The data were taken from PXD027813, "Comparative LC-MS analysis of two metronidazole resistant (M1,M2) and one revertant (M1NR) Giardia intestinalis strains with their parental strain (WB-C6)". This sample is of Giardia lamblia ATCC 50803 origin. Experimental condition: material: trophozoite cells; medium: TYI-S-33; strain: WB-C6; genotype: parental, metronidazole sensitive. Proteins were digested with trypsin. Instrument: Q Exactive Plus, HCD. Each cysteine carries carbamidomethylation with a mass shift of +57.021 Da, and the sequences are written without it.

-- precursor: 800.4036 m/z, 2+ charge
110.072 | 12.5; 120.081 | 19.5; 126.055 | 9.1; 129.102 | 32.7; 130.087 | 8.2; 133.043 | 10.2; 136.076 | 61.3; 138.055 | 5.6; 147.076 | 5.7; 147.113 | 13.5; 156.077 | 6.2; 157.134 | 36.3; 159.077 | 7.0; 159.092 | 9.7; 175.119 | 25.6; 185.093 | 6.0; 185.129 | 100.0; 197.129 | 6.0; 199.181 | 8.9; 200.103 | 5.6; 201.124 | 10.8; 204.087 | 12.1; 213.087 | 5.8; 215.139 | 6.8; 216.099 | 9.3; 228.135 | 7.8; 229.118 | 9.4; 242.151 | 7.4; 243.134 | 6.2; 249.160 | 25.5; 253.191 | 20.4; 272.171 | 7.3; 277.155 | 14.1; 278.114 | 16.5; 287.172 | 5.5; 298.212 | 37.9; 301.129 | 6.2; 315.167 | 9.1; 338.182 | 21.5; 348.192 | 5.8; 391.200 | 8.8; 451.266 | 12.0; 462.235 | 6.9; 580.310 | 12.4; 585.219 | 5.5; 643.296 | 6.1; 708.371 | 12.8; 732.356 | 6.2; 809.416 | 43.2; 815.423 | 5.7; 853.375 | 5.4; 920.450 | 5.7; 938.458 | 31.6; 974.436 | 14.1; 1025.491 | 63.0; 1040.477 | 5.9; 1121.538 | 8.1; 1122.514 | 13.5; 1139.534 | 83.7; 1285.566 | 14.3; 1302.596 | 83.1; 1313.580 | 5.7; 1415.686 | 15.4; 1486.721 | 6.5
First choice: IAIYNSETQEIYR
Match confidence: almost certain
Modifications: none
Elemental formula: C71H110N18O24
Monoisotopic mass: 1598.7940 Da
Mass error: -0.9 ppm
Cleavages seen: 12 of 12
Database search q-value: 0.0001
From protein: Adenylate kinase/UMP-CMP kinase (GL50803_0090402, A8B700)
Residues: 145-157
Organism: Giardia intestinalis
Measured neutral mass: 1598.793 Da
Residues whose order the peaks leave open: none
Peak labels: 185.129 -> b2, 1139.534 -> y9, 1302.596 -> y10, 1025.491 -> y8, 136.076 -> imm. Y, 809.416 -> y6, 298.212 -> b3, 157.134 -> a2, 938.458 -> y7, 175.119 -> y1, 249.160 -> internal-IY-CO, 338.182 -> y2, 278.114 -> internal-YN, 1415.686 -> y11, 1285.566 -> y10-NH3, 277.155 -> internal-IY, 1122.514 -> y9-NH3, 708.371 -> y5, 580.310 -> y4, 451.266 -> y3, 391.200 -> internal-IYN, 462.235 -> internal-AIYN, 215.139 -> internal-EI-CO, 1486.721 -> y12, 243.134 -> internal-EI, 643.296 -> y10-NH3++, 348.192 -> internal-AIY, 920.450 -> y7-H2O